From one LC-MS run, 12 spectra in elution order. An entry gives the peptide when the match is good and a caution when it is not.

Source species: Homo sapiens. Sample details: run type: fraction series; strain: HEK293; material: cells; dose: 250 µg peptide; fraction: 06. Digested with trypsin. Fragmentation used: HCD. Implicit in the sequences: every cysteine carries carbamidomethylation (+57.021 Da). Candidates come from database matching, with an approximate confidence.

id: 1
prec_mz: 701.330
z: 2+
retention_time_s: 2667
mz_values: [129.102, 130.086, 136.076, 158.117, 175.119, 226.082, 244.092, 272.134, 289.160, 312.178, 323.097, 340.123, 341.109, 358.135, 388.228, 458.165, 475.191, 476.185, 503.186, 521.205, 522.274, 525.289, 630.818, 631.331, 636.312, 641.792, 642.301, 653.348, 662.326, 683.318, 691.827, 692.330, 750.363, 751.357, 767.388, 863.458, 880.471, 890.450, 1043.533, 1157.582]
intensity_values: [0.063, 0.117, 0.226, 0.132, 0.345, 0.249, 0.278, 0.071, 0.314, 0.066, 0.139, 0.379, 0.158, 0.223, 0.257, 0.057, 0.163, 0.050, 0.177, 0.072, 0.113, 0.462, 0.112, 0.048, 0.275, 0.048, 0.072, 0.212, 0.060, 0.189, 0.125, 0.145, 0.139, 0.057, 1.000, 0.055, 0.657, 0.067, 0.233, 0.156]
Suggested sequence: ENNYLNQHVNR at M+1
Assignment confidence: 0.90
Intensity explained: 81% | Bond coverage: 10 of 10 | Protein: Nucleolar and spindle-associated protein 1 (NUSAP1, Q9BXS6) | Neutral mass: 1400.645 Da (M+1 peak)
Fragment assignments: 136.076 [imm(Y)], 175.119 [y1+], 226.082 [b2-H2O+], 244.092 [b2+], 272.134 [y2-NH3+], 289.160 [y2+], 340.123 [b3-H2O+], 341.109 [b3-NH3+], 358.135 [b3+], 388.228 [y3+], 503.186 [b4-H2O+], 521.205 [b4+], 522.274 [y8++], 525.289 [y4+], 636.312 [y10++], 653.348 [y5+], 691.827 [precursor-H2O++], 692.330 [precursor-NH3++], 750.363 [y6-NH3+], 767.388 [y6+], 863.458 [y7-NH3+], 880.471 [y7+], 1043.533 [y8+], 1157.582 [y9+]

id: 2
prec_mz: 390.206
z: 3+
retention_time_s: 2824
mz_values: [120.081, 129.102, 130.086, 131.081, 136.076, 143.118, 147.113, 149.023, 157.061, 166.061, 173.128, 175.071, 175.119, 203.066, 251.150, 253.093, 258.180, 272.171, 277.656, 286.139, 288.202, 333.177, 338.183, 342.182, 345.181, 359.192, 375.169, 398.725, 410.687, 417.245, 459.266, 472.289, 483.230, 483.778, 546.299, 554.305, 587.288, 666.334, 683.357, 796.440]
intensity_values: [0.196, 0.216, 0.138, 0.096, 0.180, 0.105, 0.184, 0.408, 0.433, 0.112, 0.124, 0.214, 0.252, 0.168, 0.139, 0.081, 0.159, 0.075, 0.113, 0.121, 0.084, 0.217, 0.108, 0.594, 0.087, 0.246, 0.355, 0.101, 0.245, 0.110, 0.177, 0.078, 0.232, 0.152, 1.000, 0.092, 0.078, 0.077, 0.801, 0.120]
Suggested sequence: SN[Deamidated]GLIHSANVR
Assignment confidence: 0.99
Intensity explained: 50% | Bond coverage: 6 of 10 | Protein: Kinesin-like protein KIF2C (KIF2C, Q99661) | Neutral mass: 1167.596 Da
Fragment assignments: 175.071 [a2+], 175.119 [y1+], 203.066 [b2+], 251.150 [internal IH], 286.139 [internal N[Deamidated]GL], 333.177 [y6-H2O++], 338.183 [internal IHS], 342.182 [y6++], 398.725 [y7++], 459.266 [y4+], 483.778 [y9++], 546.299 [y5+], 666.334 [y6-NH3+], 683.357 [y6+], 796.440 [y7+]

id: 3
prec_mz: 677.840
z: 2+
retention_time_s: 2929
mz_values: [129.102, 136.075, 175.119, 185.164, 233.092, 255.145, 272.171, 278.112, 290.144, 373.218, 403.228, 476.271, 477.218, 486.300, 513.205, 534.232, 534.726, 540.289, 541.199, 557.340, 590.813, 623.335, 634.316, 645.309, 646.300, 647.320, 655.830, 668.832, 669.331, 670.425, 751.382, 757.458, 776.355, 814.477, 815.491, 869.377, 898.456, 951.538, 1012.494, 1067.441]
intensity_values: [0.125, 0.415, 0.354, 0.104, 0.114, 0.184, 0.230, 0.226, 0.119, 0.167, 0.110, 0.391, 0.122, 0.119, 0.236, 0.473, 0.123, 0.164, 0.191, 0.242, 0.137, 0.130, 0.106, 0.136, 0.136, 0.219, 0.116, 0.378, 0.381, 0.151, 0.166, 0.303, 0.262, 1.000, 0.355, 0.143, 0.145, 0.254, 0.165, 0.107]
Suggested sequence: SSNDHGSLALTPR
Assignment confidence: 0.90
Intensity explained: 55% | Bond coverage: 11 of 12 | Protein: 2-(3-amino-3-carboxypropyl)histidine synthase subunit 2 (DPH2, Q9BQC3) | Neutral mass: 1353.665 Da
Fragment assignments: 175.119 [y1+], 255.145 [y2-NH3+], 272.171 [y2+], 373.218 [y3+], 476.271 [y9++], 486.300 [y4+], 513.205 [a5+], 541.199 [b5+], 557.340 [y5+], 590.813 [y11++], 634.316 [y12++], 668.832 [precursor-H2O++], 669.331 [precursor-NH3++], 670.425 [y6+], 757.458 [y7+], 814.477 [y8+], 869.377 [b9+], 951.538 [y9+]

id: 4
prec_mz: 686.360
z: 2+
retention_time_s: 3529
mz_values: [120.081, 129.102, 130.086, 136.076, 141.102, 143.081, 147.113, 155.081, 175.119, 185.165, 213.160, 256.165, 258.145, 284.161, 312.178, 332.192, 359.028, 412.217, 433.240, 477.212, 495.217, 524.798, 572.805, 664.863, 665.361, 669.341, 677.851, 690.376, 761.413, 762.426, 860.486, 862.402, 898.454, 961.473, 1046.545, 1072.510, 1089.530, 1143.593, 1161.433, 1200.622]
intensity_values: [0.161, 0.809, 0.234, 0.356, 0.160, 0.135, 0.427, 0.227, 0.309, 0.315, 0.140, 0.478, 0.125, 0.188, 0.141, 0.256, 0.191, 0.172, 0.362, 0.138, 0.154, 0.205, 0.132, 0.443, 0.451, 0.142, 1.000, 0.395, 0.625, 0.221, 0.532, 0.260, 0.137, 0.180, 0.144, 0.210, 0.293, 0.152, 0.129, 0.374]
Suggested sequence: [Carbamyl]-KGPGEVAGTVTGQK
Assignment confidence: 0.99
Intensity explained: 51% | Bond coverage: 9 of 13 | Protein: N(6)-adenosine-methyltransferase catalytic subunit METTL3 (METTL3, Q86U44) | Neutral mass: 1370.705 Da
Fragment assignments: 129.102 [y1-H2O+], 130.086 [y1-NH3+], 147.113 [y1+], 155.081 [internal GP], 258.145 [y2-NH3+], 332.192 [y3+], 433.240 [y4+], 495.217 [b5-NH3+], 677.851 [precursor-NH3++], 690.376 [y7+], 761.413 [y8+], 860.486 [y9+], 1046.545 [y11+], 1143.593 [y12+], 1200.622 [y13+]

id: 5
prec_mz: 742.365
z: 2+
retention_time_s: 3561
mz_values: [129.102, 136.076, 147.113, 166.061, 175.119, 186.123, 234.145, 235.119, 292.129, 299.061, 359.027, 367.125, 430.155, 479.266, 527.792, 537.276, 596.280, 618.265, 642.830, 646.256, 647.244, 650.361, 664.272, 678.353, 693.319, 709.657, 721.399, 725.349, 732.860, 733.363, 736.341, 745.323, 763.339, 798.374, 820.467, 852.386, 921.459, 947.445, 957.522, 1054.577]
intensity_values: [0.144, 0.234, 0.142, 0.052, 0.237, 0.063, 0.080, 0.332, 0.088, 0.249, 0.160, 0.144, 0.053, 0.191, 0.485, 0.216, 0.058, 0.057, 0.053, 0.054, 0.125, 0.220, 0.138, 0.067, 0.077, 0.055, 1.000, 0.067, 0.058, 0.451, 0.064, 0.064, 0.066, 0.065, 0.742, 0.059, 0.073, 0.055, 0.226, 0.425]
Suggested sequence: QADN[Deamidated]PHVALYQAR
Assignment confidence: 0.75
Lower-ranked matches: Q[Deamidated]ADNPHVALYQAR (prob. 0.25)
Protein: Hypoxia up-regulated protein 1 (HYOU1, Q9Y4L1) | Neutral mass: 1482.715 Da
Fragment assignments under the best match: 136.076 [imm(Y)], 175.119 [y1+], 235.119 [internal PH], 292.129 [internal YQ], 430.155 [b4+], 479.266 [y8++], 527.792 [y9++], 537.276 [y4+], 646.256 [b6-H2O+], 647.244 [b6-NH3+], 650.361 [y5+], 664.272 [b6+], 721.399 [y6+], 733.363 [precursor-H2O++], 745.323 [b7-H2O+], 763.339 [b7+], 820.467 [y7+], 957.522 [y8+], 1054.577 [y9+]

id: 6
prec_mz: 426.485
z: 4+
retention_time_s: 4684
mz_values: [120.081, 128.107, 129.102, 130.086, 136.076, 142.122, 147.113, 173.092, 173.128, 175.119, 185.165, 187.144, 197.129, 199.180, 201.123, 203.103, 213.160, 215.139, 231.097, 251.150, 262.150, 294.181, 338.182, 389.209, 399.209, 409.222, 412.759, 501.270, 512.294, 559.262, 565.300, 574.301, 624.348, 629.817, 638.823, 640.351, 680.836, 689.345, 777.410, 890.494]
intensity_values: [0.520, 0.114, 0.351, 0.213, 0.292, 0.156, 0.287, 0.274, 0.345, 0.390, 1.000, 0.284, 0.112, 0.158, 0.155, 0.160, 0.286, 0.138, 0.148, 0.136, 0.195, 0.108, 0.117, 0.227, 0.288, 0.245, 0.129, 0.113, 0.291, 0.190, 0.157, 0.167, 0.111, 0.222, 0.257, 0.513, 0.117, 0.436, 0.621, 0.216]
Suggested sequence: LVLTQ[Deamidated]EQLHQLHSR
Assignment confidence: 0.95
Intensity explained: 64% | Bond coverage: 11 of 13 | Protein: Dynactin subunit 1 (DCTN1, Q14203) | Neutral mass: 1701.911 Da
Fragment assignments: 175.119 [y1+], 185.165 [a2+], 187.144 [internal LT-CO], 197.129 [internal LT-H2O], 203.103 [internal TQ[Deamidated]-CO], 213.160 [b2+], 215.139 [internal LT], 231.097 [internal TQ[Deamidated]], 251.150 [internal LH], 262.150 [y2+], 338.182 [internal LHS], 389.209 [y6++], 399.209 [y3+], 501.270 [y8-NH3++], 512.294 [y4+], 565.300 [y9-H2O++], 574.301 [y9++], 629.817 [y10-H2O++], 638.823 [y10++], 640.351 [y5+], 680.836 [y11-NH3++], 689.345 [y11++], 777.410 [y6+], 890.494 [y7+]

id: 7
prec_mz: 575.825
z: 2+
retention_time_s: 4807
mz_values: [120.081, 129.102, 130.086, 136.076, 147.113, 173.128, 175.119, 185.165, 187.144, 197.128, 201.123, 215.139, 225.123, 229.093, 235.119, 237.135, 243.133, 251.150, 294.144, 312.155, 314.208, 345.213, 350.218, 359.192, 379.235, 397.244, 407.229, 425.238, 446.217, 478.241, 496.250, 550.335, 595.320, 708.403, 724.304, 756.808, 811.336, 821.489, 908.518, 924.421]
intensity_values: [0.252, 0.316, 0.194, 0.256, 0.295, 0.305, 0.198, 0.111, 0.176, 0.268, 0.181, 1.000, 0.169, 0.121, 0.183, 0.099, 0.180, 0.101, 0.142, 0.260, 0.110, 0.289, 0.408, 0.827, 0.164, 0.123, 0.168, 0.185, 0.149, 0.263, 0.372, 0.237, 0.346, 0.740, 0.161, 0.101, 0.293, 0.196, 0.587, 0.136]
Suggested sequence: Q[Deamidated]LSILVHPDK
Assignment confidence: 0.99
Intensity explained: 68% | Bond coverage: 7 of 9 | Protein: DnaJ homolog subfamily C member 8 (DNAJC8, O75937) | Neutral mass: 1149.635 Da
Fragment assignments: 129.102 [y1-H2O+], 130.086 [y1-NH3+], 147.113 [y1+], 173.128 [internal LS-CO], 201.123 [internal LS], 215.139 [a2+], 225.123 [b2-H2O+], 235.119 [internal HP], 237.135 [internal VH], 243.133 [b2+], 312.155 [b3-H2O+], 314.208 [internal LSI], 350.218 [internal LVH], 359.192 [y3+], 425.238 [b4-H2O+], 478.241 [y4-H2O+], 496.250 [y4+], 595.320 [y5+], 708.403 [y6+], 821.489 [y7+], 908.518 [y8+]

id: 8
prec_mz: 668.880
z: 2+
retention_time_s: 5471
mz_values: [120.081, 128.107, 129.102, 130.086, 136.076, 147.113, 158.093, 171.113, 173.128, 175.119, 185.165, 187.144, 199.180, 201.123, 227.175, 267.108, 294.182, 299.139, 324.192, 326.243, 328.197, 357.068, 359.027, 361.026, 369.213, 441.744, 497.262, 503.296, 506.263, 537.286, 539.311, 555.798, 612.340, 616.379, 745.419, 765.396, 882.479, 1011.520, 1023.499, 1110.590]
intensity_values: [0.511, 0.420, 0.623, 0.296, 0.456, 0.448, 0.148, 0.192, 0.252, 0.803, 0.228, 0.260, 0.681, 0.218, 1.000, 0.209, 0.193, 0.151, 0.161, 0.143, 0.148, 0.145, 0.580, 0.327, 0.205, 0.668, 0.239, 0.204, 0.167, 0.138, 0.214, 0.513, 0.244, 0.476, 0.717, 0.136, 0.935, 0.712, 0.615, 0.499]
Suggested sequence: LLVQ[Deamidated]HEINTLR
Assignment confidence: 0.99
Intensity explained: 55% | Bond coverage: 8 of 10 | Neutral mass: 1335.745 Da
Fragment assignments: 158.093 [y1-NH3+], 175.119 [y1+], 199.180 [a2+], 227.175 [b2+], 267.108 [internal Q[Deamidated]H], 326.243 [b3+], 441.744 [y7++], 497.262 [y8-H2O++], 503.296 [y4+], 506.263 [y8++], 555.798 [y9++], 612.340 [y10++], 616.379 [y5+], 745.419 [y6+], 882.479 [y7+], 1011.520 [y8+], 1110.590 [y9+]

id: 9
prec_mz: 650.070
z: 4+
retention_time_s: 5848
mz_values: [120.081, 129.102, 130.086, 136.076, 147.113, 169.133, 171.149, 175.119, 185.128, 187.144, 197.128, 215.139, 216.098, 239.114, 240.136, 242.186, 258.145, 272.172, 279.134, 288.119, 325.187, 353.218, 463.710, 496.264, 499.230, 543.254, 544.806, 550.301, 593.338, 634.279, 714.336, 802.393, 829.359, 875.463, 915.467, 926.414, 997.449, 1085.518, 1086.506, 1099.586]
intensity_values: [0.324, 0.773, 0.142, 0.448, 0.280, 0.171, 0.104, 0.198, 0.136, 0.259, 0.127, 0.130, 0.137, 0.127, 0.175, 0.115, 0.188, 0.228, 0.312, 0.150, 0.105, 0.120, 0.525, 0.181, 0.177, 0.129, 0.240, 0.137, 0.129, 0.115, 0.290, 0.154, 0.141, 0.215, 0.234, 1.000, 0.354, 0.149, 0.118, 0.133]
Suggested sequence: LKPSASFGSPVQ[Deamidated]SEALAPDSMSHPR
Assignment confidence: 0.85
Lower-ranked matches: anything else (prob. 0.15)
Intensity explained: 50% | Bond coverage: 10 of 24 | Protein: Bridge-like lipid transfer protein family member 3A (BLTP3A, Q6BDS2) | Neutral mass: 2596.251 Da
Fragment assignments: 120.081 [imm(F)], 169.133 [internal PV-CO], 175.119 [y1+], 185.128 [internal AL], 197.128 [internal PV], 242.186 [b2+], 272.172 [y2+], 288.119 [internal SEA], 353.218 [internal ALAP], 463.710 [y8++], 496.264 [y4+], 499.230 [y9++], 714.336 [y6+], 829.359 [y7+], 875.463 [b9+], 926.414 [y8+], 997.449 [y9+], 1086.506 [y21++]

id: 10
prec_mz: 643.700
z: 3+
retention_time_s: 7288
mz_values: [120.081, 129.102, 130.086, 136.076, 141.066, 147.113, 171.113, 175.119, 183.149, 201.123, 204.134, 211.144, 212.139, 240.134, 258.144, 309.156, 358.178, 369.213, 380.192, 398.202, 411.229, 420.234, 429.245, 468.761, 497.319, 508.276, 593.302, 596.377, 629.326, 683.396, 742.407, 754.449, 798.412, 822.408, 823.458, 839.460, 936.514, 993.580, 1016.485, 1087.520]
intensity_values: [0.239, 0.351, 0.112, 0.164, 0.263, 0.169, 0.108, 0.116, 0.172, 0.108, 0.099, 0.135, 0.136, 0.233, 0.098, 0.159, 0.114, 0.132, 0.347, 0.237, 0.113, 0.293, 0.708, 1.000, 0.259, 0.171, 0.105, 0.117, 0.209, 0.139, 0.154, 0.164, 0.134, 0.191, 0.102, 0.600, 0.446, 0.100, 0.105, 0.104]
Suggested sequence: [Carbamyl]-PVSAVKPTVAPPLAEPGAGK
Assignment confidence: 0.90
Intensity explained: 76% | Bond coverage: 10 of 19 | Protein: Dihydrolipoyllysine-residue succinyltransferase component of 2-oxoglutarate dehydrogenase complex, mitochondrial (DLST, P36957) | Neutral mass: 1928.078 Da
Fragment assignments: 129.102 [y1-H2O+], 130.086 [y1-NH3+], 141.066 [b1+], 147.113 [y1+], 171.113 [internal AV], 183.149 [internal PL-CO], 201.123 [internal TV], 204.134 [y2+], 211.144 [internal PL], 212.139 [a2+], 240.134 [b2+], 258.144 [y3-NH3+], 309.156 [b3-H2O+], 369.213 [internal PTVA], 380.192 [b4-H2O+], 398.202 [b4+], 411.229 [y9-H2O++], 420.234 [y9++], 429.245 [y5+], 468.761 [y10++], 508.276 [internal PPLAE], 629.326 [y7+], 742.407 [y8+], 839.460 [y9+], 936.514 [y10+], 993.580 [b10+]

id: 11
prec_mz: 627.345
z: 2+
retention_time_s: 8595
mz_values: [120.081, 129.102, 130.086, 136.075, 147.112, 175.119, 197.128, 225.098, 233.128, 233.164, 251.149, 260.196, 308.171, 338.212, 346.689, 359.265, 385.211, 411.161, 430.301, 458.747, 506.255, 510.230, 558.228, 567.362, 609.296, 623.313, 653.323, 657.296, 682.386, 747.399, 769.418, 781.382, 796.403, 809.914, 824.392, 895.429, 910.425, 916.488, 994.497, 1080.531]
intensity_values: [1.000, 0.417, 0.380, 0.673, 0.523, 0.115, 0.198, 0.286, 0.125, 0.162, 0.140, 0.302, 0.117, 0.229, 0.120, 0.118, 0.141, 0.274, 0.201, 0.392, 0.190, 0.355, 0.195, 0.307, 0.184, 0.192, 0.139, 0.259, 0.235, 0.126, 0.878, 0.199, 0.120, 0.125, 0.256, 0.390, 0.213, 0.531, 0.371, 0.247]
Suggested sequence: [Gln->pyro-Glu]-QLLFSDHAVLK
Assignment confidence: 0.99
Intensity explained: 62% | Bond coverage: 8 of 10 | Protein: Vezatin (VEZT, Q9HBM0) | Neutral mass: 1252.675 Da
Fragment assignments: 120.081 [imm(F)], 129.102 [y1-H2O+], 130.086 [y1-NH3+], 147.112 [y1+], 197.128 [a2+], 260.196 [y2+], 308.171 [internal HAV], 359.265 [y3+], 385.211 [y7++], 411.161 [internal SDHA], 430.301 [y4+], 458.747 [y8++], 567.362 [y5+], 682.386 [y6+], 769.418 [y7+], 824.392 [b7+], 895.429 [b8+], 916.488 [y8+], 994.497 [b9+]

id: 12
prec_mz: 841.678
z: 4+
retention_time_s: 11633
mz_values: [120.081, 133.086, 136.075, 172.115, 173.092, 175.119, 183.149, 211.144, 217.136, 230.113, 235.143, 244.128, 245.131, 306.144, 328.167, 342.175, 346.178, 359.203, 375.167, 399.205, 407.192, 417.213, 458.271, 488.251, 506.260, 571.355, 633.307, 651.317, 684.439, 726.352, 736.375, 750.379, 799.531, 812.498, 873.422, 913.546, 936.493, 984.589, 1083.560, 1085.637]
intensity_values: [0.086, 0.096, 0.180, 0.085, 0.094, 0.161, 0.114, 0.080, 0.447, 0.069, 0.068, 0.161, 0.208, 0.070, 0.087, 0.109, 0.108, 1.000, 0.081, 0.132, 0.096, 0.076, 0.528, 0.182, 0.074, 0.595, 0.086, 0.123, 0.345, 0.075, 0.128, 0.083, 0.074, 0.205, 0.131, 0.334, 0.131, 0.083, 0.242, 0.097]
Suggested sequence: MITAAYVPLPTYHNLFPDSM[Oxidation]TATQLLVPSR
Assignment confidence: 0.99
Intensity explained: 84% | Bond coverage: 15 of 29 | Protein: RNA-binding protein 39 (RBM39, Q14498) | Neutral mass: 3362.683 Da
Fragment assignments: 120.081 [imm(F)], 136.075 [imm(Y)], 173.092 [internal TA], 175.119 [y1+], 183.149 [internal PL-CO], 211.144 [internal PL], 217.136 [a2+], 230.113 [internal TQ], 244.128 [internal TAA], 245.131 [b2+], 306.144 [internal AAY], 328.167 [b3-H2O+], 342.175 [y3-NH3+], 346.178 [b3+], 359.203 [y3+], 399.205 [b4-H2O+], 407.192 [internal TAAY], 417.213 [b4+], 458.271 [y4+], 488.251 [b5+], 571.355 [y5+], 633.307 [b6-H2O+], 651.317 [b6+], 684.439 [y6+], 726.352 [internal PTYHNL], 750.379 [b7+], 812.498 [y7+], 913.546 [y8+], 984.589 [y9+], 1085.637 [y10+]